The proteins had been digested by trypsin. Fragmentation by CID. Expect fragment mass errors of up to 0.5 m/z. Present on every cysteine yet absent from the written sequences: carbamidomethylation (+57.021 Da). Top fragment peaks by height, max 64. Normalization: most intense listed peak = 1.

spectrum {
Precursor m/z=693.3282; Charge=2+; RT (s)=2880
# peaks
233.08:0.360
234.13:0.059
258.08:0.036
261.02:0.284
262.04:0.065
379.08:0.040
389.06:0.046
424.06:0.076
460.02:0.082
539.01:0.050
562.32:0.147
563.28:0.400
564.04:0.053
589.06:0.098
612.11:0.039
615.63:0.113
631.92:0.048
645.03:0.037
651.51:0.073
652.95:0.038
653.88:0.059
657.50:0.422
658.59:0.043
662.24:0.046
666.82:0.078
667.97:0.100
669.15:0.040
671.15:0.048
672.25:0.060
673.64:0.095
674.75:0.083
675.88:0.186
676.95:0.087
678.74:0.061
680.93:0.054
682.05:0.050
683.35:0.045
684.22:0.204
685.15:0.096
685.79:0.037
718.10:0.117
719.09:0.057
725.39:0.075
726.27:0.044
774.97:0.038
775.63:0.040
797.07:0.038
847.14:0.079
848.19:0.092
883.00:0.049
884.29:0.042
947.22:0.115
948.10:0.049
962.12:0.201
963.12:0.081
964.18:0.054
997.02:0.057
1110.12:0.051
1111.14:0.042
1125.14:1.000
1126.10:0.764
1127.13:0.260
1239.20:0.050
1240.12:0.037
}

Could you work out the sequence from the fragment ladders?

The precursor, m/z 693.3282 with charge state 2+, has neutral mass 1384.642 Da.

We read the y series from the C-terminus, starting from water plus a proton (19.018):
y ion 389.06: +370.04 = an unread stretch
y ion 460.02: +70.96 = A
y ion 589.06: +129.04 = E
y ion 718.10: +129.04 = E
y ion 847.14: +129.04 = E
y ion 962.12: +114.98 = D
y ion 1125.14: +163.02 = Y
The gap from the last y ion to the whole peptide (MH+) is 260.51, which corresponds to a gap, perhaps E + M, or F + L/I, or L/I + M(+15.99), or P + Y

The b series goes from the N-terminus, and its starting value is a proton (1.007):
b2 261.02: +260.01 = a gap, perhaps E + M, or F + L/I, or L/I + M(+15.99), or P + Y
b4 539.01: +277.99 = a gap, perhaps D + Y, or F + M, or M + M(+15.99)
b5 667.97: +128.96 = E
b6 797.07: +129.10 = E
b8 997.02: +199.95 = a gap, perhaps A + E, or L/I + S, or T + V
b9 1110.12: +113.10 = L/I
b10 1239.20: +129.08 = E
Last b ion to whole peptide (MH+, less water): 128.44 = K/Q

That gives (260.01 Da)YDEEEALE(K/Q); these steps do not settle the rest. Mass does not tell L from I, so L stands for either.

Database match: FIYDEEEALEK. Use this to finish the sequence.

260.01 Da is FI, whose residues add up to 260.152.
Whole peptide: calculated 1384.640 Da, measured 1384.642.

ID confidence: 0.99
Marked peaks: 233.08 (a2), 261.02 (b2), 389.06 (y3), 460.02 (y4), 539.01 (b4), 563.28 (y9^2), 589.06 (y5), 667.97 (b5), 669.15 (b5 isotope), 684.22 (precursor-H2O^2), 718.10 (y6), 719.09 (y6 isotope), 797.07 (b6), 847.14 (y7), 962.12 (y8), 963.12 (y8 isotope), 997.02 (b8), 1110.12 (b9), 1111.14 (b9 isotope), 1125.14 (y9), 1126.10 (y9 isotope), 1239.20 (b10), 1240.12 (b10 isotope)